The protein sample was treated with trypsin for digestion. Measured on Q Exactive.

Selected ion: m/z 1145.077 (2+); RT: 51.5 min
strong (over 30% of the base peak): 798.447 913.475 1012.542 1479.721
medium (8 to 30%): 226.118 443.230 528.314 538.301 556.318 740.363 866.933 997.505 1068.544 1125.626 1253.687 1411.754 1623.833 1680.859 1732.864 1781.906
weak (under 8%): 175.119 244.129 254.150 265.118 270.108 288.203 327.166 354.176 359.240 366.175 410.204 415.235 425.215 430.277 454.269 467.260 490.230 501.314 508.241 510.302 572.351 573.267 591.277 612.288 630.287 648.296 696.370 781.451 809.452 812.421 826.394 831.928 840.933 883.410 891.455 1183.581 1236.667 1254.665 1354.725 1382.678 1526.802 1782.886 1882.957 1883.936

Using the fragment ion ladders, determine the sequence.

The 2+ precursor ion, m/z 1145.077, has neutral mass 2288.139 Da.

y fragments, read from the C-terminus, starting with one water and one proton (19.018):
y1 175.119: +156.101 = R
y2 288.203: +113.084 = L/I
y3 359.240: +71.037 = A
y4 430.277: +71.037 = A
y5 501.314: +71.037 = A
y6 572.351: +71.037 = A
y8 798.447: +226.096 = a mass that would fit E + P
y9 913.475: +115.028 = D
y10 1012.542: +99.067 = V
y11 1125.626: +113.084 = L/I
y12 1253.687: +128.061 = Q
y13 1354.725: +101.038 = T
y14 1411.754: +57.029 = G
y16 1623.833: +212.079 = a mass that would fit D + P
y17 1680.859: +57.026 = G
y18 1781.906: +101.047 = T
y19 1882.957: +101.051 = T
Delta (MH+ - last y): 406.19 = an unassigned stretch

Start at 1.007 (a proton) and follow the b series from the N-terminus:
b? 244.129: +243.122 = a mass that would fit D + K, or R + S
b? 508.241: +264.112 = a mass that would fit T + Y

From b 244.129, y 1882.957 and the neutral mass: 163.07 = Y

So far the sequence reads [243.122 Da]YTTG[212.079 Da]GTQLVD[226.096 Da]AAAALR, with masses in place of the unread parts. Each L may be isoleucine.

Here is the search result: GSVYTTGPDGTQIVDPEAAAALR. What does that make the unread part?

The gap of 243.122 is GSV, calculated 243.122.
The gap of 212.079 is PD, calculated 212.080.
The gap of 226.096 is PE, calculated 226.095.
Peptide mass: 2288.128 Da (calculated).

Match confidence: 0.99
Explained peaks: 175.119 y1; 288.203 y2; 359.240 y3; 430.277 y4; 501.314 y5; 572.351 y6; 798.447 y8; 913.475 y9; 1012.542 y10; 1125.626 y11; 1253.687 y12; 1354.725 y13; 1411.754 y14; 1623.833 y16; 812.421 y16²⁺; 1680.859 y17; 840.933 y17²⁺; 1781.906 y18; 891.455 y18²⁺; 1882.957 y19; 244.129 b3; 508.241 b5; 1236.667 y12-NH3; 831.928 y17-H2O²⁺; 226.118 b3-H2O; 490.230 b5-H2O; 591.277 b6-H2O; 648.296 b7-H2O; 265.118 int. YT; 270.108 int. GPD